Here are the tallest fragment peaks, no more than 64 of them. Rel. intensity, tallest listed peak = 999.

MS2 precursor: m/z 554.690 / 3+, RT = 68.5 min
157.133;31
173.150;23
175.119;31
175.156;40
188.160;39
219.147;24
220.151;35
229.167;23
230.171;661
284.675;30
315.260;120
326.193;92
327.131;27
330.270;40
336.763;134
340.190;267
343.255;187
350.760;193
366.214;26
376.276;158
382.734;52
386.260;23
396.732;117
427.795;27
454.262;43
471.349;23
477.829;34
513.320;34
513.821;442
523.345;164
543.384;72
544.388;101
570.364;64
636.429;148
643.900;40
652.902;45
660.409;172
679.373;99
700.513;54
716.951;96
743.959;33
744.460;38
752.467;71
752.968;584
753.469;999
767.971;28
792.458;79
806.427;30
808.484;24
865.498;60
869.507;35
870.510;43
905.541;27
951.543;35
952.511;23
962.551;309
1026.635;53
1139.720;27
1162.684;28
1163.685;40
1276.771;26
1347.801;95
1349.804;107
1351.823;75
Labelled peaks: 376.28 y1+; 523.35 y2+; 636.43 y3+; 808.48 y5+; 865.50 y6+; 962.55 y7+; 660.41 y8++; 343.26 b1+; 700.51 b2+; 350.76 b2++; 427.80 b4++; 1026.64 b6+; 513.82 b6++; 1139.72 b7+; 570.36 b7++; 643.90 b8++; 315.26 a1+; 327.13 int(PGGD); 230.17 cleaved tag
Best hit: [TMT6plex]-IK[TMT6plex]PGGDIFK[TMT6plex] - 99%
Molecular formula: C70[13C]12H135N14[15N]3O18
Theoretical neutral mass: 1661.0485 Da
Matched intensity: 42%
Bonds covered: 7 of 8
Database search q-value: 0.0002
Precursor neutral mass: 1661.048 Da
Order not fixed by the main ion series: G5-D6

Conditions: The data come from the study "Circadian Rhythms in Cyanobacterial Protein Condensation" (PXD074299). Sample source (organism): Synechococcus elongatus PCC 7942 = FACHB-805. Sample conditions: strain: PCC 7942; time: dusk; extract: insoluble pellet fraction. Protease: trypsin. For these measurements the instrument was Orbitrap Fusion Lumos and fragmentation was done by HCD.